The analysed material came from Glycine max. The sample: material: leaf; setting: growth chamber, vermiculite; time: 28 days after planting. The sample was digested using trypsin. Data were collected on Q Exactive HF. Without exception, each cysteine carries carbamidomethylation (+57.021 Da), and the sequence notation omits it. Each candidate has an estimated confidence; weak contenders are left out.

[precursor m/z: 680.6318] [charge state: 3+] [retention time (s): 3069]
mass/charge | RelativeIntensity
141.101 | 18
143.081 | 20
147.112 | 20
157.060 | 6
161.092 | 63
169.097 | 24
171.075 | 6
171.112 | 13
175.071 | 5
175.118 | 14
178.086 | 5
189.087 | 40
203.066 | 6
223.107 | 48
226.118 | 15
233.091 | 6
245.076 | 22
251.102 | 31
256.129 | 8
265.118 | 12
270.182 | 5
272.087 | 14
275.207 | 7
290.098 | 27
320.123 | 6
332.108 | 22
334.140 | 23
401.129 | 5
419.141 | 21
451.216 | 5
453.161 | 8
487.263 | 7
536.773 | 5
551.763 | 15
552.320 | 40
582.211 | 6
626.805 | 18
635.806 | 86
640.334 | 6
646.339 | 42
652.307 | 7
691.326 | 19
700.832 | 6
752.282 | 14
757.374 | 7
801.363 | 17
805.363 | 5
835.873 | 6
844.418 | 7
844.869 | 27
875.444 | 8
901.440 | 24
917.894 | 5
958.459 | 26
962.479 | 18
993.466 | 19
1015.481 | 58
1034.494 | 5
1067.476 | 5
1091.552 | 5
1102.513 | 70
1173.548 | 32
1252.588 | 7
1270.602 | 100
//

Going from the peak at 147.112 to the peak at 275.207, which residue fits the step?
Observed difference: 128.095. Matching residue: lysine (K). Residue mass: 128.095.

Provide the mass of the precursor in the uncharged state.
Computed: 2038.874 Da. Method: (m/z − 1.00728) × 3.

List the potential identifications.
TSYSSDEPASGGGYEGGYKK
Probability: 99%

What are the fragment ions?
147.112: y1, 275.207: y2, 844.418: y7, 901.440: y8, 958.459: y9, 1015.481: y10, 1102.513: y11, 551.763: y11(2+), 1173.548: y12, 1270.602: y13, 635.806: y13(2+), 801.363: y16(2+), 844.869: y17(2+), 189.087: b2, 1252.588: y13-H2O, 626.805: y13-H2O(2+), 691.326: y14-H2O(2+), 835.873: y17-H2O(2+), 917.894: y18-NH3(2+), 171.075: b2-H2O, 334.140: b3-H2O, 161.092: a2, 141.101: internal-PA-CO, 157.060: internal-SS-H2O, 169.097: internal-PA, 175.071: internal-SS, 203.066: internal-SD, 223.107: internal-SY-CO, 233.091: internal-SY-H2O, 245.076: internal-DE, 251.102: internal-SY, 256.129: internal-PAS, 272.087: internal-SSD-H2O, 290.098: internal-SSD, 332.108: internal-SDE, 419.141: internal-SSDE, 453.161: internal-YSSD

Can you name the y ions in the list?
y1, y2, y7, y8, y9, y10, y11, y12, y13, y16 and y17.

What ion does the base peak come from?
The peak at m/z 1270.602 is the ion y13, which here means the last 13 residues (PASGGGYEGGYKK), charge 1+.